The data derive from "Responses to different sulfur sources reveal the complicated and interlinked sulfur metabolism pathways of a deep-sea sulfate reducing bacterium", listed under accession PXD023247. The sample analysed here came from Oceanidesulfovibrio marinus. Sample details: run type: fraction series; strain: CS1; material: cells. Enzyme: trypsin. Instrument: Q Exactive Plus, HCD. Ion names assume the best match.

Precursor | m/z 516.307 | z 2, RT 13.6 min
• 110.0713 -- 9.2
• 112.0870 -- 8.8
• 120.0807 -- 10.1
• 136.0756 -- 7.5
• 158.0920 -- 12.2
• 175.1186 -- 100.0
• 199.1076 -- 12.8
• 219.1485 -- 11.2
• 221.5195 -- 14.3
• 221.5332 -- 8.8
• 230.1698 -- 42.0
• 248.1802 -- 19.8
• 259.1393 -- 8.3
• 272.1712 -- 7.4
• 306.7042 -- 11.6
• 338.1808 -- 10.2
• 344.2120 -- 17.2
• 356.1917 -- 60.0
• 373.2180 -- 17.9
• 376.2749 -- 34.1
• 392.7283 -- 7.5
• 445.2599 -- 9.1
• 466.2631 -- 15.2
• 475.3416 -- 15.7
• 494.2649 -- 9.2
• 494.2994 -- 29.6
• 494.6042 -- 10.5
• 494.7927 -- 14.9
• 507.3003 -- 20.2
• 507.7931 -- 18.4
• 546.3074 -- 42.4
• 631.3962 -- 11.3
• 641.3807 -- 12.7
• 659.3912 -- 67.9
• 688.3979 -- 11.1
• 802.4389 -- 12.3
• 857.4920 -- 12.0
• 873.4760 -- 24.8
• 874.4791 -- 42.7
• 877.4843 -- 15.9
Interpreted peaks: {"175.12": "y1 +R", "373.22": "y3 +PT", "688.40": "y6 +TTI", "344.21": "b1 +(tmt)-N", "445.26": "b2 +T", "546.31": "b3 +T", "659.39": "b4 +I", "857.49": "b6 +PT", "158.09": "y1-17", "259.14": "y2-17", "356.19": "y3-17", "641.38": "b4-18", "631.40": "a4", "507.30": "precursor-18^2", "507.79": "precursor-17^2", "199.11": "int PT", "112.09": "Imm-R-17", "230.17": "cleaved tag"}
Proposed peptide: (tmt)-NTTIPTR [probable]
Modifications: a TMT 6/10/11-plex tag on the N-terminus
Molecular formula: C41[13C]4H79N12[15N]O14
Monoisotopic mass: 1030.5974 Da
Share of listed intensity explained: 59%
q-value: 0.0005
From protein: Chaperone protein DnaK (dnaK, A0A6P1ZEN0)
Species: Oceanidesulfovibrio marinus
Residues the ladder does not order: P5-T6